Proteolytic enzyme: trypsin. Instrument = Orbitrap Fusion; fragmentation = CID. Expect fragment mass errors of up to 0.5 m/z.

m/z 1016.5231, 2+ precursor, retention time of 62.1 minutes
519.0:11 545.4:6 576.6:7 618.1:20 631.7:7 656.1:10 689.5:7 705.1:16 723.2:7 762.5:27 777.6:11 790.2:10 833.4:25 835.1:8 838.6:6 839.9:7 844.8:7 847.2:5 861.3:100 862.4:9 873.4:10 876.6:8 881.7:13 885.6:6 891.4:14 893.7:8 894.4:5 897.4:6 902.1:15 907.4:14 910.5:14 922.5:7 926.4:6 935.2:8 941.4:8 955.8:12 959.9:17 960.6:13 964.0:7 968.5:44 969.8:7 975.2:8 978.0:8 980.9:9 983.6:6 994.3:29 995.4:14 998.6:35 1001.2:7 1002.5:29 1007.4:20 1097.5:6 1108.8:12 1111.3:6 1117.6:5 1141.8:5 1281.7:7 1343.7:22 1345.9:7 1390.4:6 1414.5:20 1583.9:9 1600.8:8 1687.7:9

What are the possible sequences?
{"(+229.16)-DSSVATTEPAPTATTTPR": "99%"}

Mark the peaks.
1002.5 b8-18 | 994.3 y10-18 | 1343.7 y13 | 1007.4 prec-18^2+ | 618.1 b4 | 1414.5 y14 | 995.4 y10-18 isotope | 891.4 b7 | 519.0 b3 | 790.2 b6 | 873.4 b7-18 | 1687.7 y17 | 1600.8 y16 | 897.4 y9-18 | 1117.6 b9